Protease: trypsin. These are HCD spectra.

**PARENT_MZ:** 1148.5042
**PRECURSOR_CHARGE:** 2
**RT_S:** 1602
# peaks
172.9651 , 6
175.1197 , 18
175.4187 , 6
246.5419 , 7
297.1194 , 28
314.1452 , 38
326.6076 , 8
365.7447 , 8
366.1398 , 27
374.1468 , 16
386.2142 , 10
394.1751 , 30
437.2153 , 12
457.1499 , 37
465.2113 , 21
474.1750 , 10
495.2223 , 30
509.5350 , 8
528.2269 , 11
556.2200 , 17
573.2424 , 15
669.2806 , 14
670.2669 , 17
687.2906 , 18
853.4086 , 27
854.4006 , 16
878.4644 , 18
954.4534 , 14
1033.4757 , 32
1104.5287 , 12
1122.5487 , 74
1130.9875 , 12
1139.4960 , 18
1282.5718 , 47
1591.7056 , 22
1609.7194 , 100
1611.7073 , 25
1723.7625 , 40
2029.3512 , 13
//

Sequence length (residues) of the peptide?
21 residues.

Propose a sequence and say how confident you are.
QGQC[Carbamidomethyl]VNPTEC[Carbamidomethyl]PATGSTLTC[Carbamidomethyl]SK (99%)

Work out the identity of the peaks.
y3+	394.1751
y4+	495.2223
y8+	853.4086
y9+	954.4534
y11+	1122.5487
y12+	1282.5718
y15+	1609.7194
y16+	1723.7625
b3+	314.1452
b4+	474.1750
b5+	573.2424
b6+	687.2906
y11-H2O+	1104.5287
y15-H2O+	1591.7056
b3-NH3+	297.1194
b4-NH3+	457.1499
b5-NH3+	556.2200
b6-H2O+	669.2806
b6-NH3+	670.2669
p-H2O++	1139.4960
internal C[Carbamidomethyl]VN	374.1468

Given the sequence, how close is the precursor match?
Error +0.4 ppm vs. calculated m/z 1148.5038.

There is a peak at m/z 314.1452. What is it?
m/z 314.1452 is assigned as b3+, that is, the first 3 residues (QGQ), charge 1+.